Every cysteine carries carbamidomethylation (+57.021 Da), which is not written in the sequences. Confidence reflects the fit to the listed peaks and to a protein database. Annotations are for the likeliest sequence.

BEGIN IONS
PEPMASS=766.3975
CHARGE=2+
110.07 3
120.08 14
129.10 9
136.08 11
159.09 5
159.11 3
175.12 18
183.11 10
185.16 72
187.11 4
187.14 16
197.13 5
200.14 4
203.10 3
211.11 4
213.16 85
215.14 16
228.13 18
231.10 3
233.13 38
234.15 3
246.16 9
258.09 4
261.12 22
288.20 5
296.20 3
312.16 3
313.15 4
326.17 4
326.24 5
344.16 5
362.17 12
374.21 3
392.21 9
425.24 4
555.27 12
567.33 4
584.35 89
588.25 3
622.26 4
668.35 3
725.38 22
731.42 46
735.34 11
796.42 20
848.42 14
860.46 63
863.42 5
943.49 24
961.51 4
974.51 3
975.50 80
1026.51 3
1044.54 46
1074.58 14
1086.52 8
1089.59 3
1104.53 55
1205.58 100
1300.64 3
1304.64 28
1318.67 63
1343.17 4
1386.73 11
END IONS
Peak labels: y2 +SK at 234.15 | y4 +GT at 392.21 | y5 +Y at 555.27 | y6 +L at 668.35 | y7 +G at 725.38 | y8 +A at 796.42 | y9 +F at 943.49 | y10 +T at 1044.54 | y12 +PY at 1304.64 | b2 +LN at 228.13 | y1-H2O at 129.10 | y4-H2O at 374.21 | y10-H2O at 1026.51 | b2-NH3 at 211.11 | a2 at 200.14 | imm. F at 120.08 | imm. Y at 136.08
Proposed peptides: {"LNPYTFAGLYGTSK": "fairly high"}
Modifications: none
Monoisotopic mass: 1530.7718 Da
Mass error: +5.6 ppm
Protein match: Translocase of outer membrane 40 kDa subunit (BJF96_g6014, A0A2J8DV97)
Species: Verticillium dahliae

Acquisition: Sample from Verticillium dahliae JR2. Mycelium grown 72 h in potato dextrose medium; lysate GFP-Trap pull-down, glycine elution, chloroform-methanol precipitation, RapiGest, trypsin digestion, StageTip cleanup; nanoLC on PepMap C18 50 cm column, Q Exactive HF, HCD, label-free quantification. Conditions of this sample: strain: JR2; material: mycelium; medium: potato dextrose medium; time: 72 h growth; extract: GFP-Trap affinity pull-down. Proteins were subjected to digestion with trypsin. Measured on Q Exactive HF. These are deconvoluted peaks, so an ion of higher charge, the precursor included, can appear at its 1+ m/z.